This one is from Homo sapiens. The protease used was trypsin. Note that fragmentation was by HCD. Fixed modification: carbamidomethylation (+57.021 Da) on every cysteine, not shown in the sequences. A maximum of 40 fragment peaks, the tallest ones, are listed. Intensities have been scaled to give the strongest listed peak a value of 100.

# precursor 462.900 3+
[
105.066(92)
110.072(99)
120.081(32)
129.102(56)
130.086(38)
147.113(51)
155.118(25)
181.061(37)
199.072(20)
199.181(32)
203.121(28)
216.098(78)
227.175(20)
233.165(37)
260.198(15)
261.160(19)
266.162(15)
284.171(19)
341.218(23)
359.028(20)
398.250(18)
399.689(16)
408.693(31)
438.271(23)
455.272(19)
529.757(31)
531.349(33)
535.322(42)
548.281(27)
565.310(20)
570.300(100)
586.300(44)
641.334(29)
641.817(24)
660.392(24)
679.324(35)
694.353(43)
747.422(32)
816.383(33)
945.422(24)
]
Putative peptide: SQLLEHMYTHK 0.99
Formula: C61H95N17O18S
Calculated mass: 1385.6762 Da
Backbone bonds with an ion: 8 of 10
Source protein: Zinc finger and BTB domain-containing protein 25 (ZBTB25, P24278)
Measured neutral mass: 1385.678 Da
Order taken from the database: S1-Q2, Y8-T9
Annotation: 110.072 imm H; 216.098 b2; 129.102 y1-H2O; 147.113 y1; 586.300 y9++; 130.086 y1-NH3; 679.324 y5; 816.383 y6; 199.181 internal LL-CO; 529.757 y8++; 408.693 y6++; 548.281 y4; 641.817 y10-NH3++; 945.422 y7; 199.072 b2-NH3; 227.175 internal LL; 284.171 y2; 399.689 y6-H2O++; 266.162 y2-H2O